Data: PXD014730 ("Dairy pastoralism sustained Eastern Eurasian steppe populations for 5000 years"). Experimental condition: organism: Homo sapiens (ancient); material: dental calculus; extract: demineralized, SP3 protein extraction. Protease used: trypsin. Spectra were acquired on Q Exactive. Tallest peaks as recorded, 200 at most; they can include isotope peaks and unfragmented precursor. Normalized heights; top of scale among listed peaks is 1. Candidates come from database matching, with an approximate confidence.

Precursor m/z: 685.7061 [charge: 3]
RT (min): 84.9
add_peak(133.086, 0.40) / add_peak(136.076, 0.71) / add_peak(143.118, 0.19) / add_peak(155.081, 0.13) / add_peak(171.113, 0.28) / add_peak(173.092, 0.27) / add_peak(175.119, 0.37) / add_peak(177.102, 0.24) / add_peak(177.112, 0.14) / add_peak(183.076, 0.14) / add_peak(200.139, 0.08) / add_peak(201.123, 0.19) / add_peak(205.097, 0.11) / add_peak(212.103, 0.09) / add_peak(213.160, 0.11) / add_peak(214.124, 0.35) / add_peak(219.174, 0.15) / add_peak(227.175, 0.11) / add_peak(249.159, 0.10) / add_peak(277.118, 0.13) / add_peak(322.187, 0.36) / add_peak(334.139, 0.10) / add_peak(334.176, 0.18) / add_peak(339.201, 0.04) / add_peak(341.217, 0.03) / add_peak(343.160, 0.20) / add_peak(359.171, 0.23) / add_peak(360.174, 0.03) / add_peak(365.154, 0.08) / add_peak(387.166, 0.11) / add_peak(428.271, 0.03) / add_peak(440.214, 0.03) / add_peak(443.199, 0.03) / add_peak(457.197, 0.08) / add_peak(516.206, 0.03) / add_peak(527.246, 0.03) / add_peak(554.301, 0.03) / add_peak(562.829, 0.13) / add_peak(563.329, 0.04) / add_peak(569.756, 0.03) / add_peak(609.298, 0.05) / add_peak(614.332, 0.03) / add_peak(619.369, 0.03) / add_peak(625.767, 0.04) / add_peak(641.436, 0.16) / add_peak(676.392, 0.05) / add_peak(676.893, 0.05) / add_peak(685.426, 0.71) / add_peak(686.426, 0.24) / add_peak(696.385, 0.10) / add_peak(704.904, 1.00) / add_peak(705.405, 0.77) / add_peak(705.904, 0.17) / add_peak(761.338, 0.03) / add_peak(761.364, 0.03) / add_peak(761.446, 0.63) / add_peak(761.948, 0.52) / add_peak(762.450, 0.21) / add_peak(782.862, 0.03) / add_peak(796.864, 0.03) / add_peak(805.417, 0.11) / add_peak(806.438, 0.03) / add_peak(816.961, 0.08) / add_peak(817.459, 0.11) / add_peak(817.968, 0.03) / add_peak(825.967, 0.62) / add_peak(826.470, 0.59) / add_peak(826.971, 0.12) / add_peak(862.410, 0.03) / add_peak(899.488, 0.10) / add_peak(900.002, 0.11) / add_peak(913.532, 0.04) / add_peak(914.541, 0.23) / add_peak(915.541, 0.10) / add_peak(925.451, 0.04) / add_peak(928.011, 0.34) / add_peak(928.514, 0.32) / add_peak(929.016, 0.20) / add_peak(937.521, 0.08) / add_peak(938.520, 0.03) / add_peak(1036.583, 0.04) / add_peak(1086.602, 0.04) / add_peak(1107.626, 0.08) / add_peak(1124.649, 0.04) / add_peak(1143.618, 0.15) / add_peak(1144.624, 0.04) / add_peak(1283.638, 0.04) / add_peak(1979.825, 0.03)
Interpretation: EAGFEIGNIAVQLVGERPR, 99%
Modified residues: none
Theoretical neutral mass: 2054.0909 Da
Precursor mass error: +2.7 ppm
Explained intensity: 58%
Cleavages seen: 10 of 18
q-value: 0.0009
Observed mass: 2054.096 Da
Fragment assignments: 704.904 y13^2; 705.405 y13^2 M+1; 761.446 y14^2; 825.967 y15^2; 826.470 y15^2 M+1; 761.948 y14^2 M+1; 175.119 y1; 928.011 y17^2; 928.514 y17^2 M+1; 171.113 internal IG; 173.092 a2; 177.102 internal GF-CO; 762.450 y14^2 M+2; 929.016 y17^2 M+2; 143.118 internal IG-CO; 705.904 y13^2 M+2; 183.076 b2-H2O; 277.118 internal FE; 562.829 y10^2; 826.971 y15^2 M+2; 817.459 y15-NH3^2; 205.097 internal GF; 213.160 internal LV; 387.166 b4-H2O; 334.139 internal GFE; 696.385 y6-NH3; 816.961 y15-H2O^2; 937.521 y8-NH3; 1107.626 y10-NH3; 676.392 y12^2; 676.893 y12^2 M+1; 563.329 y10^2 M+1; 1036.583 y9-NH3; 1124.649 y10; 341.217 internal VQL; 614.332 y5; 516.206 b5-H2O; 817.968 y15-NH3^2 M+1; 619.369 y11^2; 938.520 y8-NH3 M+1; 428.271 y3